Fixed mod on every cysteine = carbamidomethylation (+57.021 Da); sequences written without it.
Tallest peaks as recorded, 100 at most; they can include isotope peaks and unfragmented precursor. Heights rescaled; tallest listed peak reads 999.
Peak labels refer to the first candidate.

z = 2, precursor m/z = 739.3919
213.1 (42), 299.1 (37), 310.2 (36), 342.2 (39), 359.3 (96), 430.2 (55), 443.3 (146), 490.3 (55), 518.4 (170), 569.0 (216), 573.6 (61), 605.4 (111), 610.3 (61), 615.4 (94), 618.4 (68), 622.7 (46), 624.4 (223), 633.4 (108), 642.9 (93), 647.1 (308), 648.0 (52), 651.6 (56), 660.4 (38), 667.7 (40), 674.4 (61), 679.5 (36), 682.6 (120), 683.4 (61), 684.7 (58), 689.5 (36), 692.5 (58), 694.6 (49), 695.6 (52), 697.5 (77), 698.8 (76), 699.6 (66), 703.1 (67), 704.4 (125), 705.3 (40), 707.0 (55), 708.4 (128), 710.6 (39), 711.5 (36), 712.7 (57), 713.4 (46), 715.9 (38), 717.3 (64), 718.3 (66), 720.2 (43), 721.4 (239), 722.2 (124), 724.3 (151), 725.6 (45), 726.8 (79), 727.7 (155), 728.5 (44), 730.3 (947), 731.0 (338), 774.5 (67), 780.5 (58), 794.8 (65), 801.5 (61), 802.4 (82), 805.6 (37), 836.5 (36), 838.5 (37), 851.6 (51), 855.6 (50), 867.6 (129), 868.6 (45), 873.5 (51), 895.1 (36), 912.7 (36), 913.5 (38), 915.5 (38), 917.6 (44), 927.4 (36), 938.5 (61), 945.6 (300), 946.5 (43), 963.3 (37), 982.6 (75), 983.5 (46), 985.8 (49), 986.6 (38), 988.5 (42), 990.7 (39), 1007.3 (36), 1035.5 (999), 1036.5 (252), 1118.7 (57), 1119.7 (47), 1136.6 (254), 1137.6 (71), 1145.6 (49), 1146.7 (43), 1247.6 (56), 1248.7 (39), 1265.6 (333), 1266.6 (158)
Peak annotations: y4 490.3; y5 605.4; y6 704.4; y8 938.5; y9 1035.5; y9^2 518.4; y10 1136.6; y10^2 569.0; y11 1265.6; y11^2 633.4; b2 213.1; b3 342.2; b4 443.3; b7 774.5; b8 873.5; b9 988.5; y10-H2O 1118.7; y11-H2O 1247.6; y11-H2O^2 624.4; parent-H2O^2 730.3; y6 M+1 705.3; y9 M+1 1036.5; y10-H2O M+1 1119.7; y10 M+1 1137.6; y11 M+1 1266.6
Candidate: LVETPSFVDTEIK - very strong
Molecular formula: C67H108N14O23
Theoretical neutral mass: 1476.7712 Da
Intensity explained: 46%
Bonds covered: 7 of 12
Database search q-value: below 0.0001
Source protein: Endoplasmic reticulum resident protein 29 (CGI_10023702, K1R3D5)
Position in protein: 201-213
Precursor neutral mass: 1476.769 Da

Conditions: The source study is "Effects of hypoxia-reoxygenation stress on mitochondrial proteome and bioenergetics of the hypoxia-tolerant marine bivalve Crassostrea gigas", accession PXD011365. Species: Magallana gigas. Experimental condition: material: gill mitochondria; extract: phosphoprotein-enriched mitochondrial proteins. Enzyme used for proteolysis: trypsin. MS2 resolution: low (0.5 m/z tolerance).